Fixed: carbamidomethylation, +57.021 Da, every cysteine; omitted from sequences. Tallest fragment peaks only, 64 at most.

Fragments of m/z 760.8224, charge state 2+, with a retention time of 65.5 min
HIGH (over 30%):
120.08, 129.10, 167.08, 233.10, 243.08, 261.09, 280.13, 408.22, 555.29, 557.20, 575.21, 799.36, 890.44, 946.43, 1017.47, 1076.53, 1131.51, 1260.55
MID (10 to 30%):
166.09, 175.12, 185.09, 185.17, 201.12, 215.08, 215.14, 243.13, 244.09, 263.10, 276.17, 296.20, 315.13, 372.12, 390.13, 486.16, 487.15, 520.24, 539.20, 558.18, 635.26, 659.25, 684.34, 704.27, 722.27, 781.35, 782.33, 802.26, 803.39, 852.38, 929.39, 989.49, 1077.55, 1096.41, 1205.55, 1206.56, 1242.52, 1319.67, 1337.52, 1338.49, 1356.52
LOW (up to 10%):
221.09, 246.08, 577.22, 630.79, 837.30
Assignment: EMENAFDEFKNF
Assignment confidence: near certain
Modified residues: none | Molecular formula: C68H93N15O23S | Theoretical neutral mass: 1519.6289 Da | Bond coverage: 10 of 11 | Taxon: Schizosaccharomyces pombe
Peaks accounted for: {"y1": 166.09, "y2": 280.13, "y3": 408.22, "y4": 555.29, "y5": 684.34, "y6": 799.36, "y7": 946.43, "y8": 1017.47, "y9": 1131.51, "y10": 1260.55, "b2": 261.09, "b3": 390.13, "b5": 575.21, "b6": 722.27, "b7": 837.30, "y2-NH3": 263.10, "y6-H2O": 781.35, "y6-NH3": 782.33, "b2-H2O": 243.08, "b3-H2O": 372.12, "b4-H2O": 486.16, "b4-NH3": 487.15, "b5-H2O": 557.20, "b5-NH3": 558.18, "b6-H2O": 704.27, "a2": 233.10, "int EN": 244.09, "int FK": 276.17, "int ENA": 315.13, "int DEFK": 520.24, "imm(F)": 120.08}

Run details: This one is from Schizosaccharomyces pombe. The study asks which proteins associate with the essential fission yeast G-patch protein Cwf28, to place it within the spliceosome. Native Cwf28-containing complexes were isolated by tandem affinity purification from a TAP-tagged strain and identified by LC-MS/MS. Two biological replicates were each measured in technical duplicate, with no control pulldown. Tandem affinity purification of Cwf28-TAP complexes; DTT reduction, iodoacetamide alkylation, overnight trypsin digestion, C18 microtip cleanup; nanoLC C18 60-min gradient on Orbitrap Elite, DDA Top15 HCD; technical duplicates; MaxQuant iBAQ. The digest was prepared with trypsin. How were the spectra acquired? On LTQ Orbitrap Elite, using HCD.